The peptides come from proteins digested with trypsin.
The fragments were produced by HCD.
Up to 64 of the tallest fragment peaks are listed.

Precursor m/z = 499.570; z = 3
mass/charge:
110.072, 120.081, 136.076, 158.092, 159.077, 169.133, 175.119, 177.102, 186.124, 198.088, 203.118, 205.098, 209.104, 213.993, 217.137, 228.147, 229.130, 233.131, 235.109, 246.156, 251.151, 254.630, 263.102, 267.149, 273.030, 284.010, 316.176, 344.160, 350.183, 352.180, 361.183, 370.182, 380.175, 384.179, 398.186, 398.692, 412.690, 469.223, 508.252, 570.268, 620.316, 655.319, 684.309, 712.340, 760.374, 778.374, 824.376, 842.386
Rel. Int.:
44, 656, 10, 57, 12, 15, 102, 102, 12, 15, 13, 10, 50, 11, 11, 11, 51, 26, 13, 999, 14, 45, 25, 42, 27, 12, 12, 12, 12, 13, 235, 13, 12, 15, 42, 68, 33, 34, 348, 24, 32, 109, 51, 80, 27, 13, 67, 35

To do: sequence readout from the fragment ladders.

Precursor (3+) at m/z 499.570: neutral mass 1495.688 Da.

y series | from C-terminus | start H2O + H+ (19.018):
y1 175.119: +156.101 = R
y2 246.156: +71.037 = A
y3 361.183: +115.027 = D
y4 508.252: +147.069 = F
y5 655.319: +147.067 = F
y6 712.340: +57.021 = G
MH+ minus the last y ion: 784.36 = an unread stretch

Reading the b ions from the N-terminus, with a proton (1.007) as the start:
b ion 398.186: +397.179 = an unread stretch
b ion 469.223: +71.037 = A
b ion 570.268: +101.045 = T
b ion 684.309: +114.041 = possibly N, or G + G
b ion 842.386: +158.077 = maybe A + S, or G + T; order not shown

Between the cleavages of b 684.309 and y 712.340, by the precursor mass: 101.05 = T

Reading, N- to C-terminus: {397.179}AT{114.041}TGFFDAR (unresolved stretches are given as masses).

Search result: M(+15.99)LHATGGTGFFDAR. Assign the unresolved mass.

Gap 397.179 -> M(+15.99)LH (397.178)
Gap 114.041 -> GG (114.043)
The whole peptide comes to 1495.688 Da, against 1495.688 measured.

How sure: confident, 99%
Identified fragments: y2 (246.156), immonium F (120.081), y4 (508.252), y3 (361.183), y5 (655.319), internal-GF-CO (177.102), y1 (175.119), y6 (712.340), b9-H2O (824.376), y1-NH3 (158.092), y2-NH3 (229.130), b7 (684.309), internal-HA (209.104), y4++ (254.630), immonium H (110.072), b3 (398.186), b9 (842.386), b4 (469.223), b9-H2O++ (412.690), b7-CH4SO (620.316), a2 (233.131), internal-FD (263.102), b5 (570.268), b8-H2O++ (384.179), internal-LH (251.151), internal-FD-CO (235.109), y3-NH3 (344.160), internal-TG (159.077), b3-H2O (380.175), y2-H2O (228.147), internal-GF (205.098)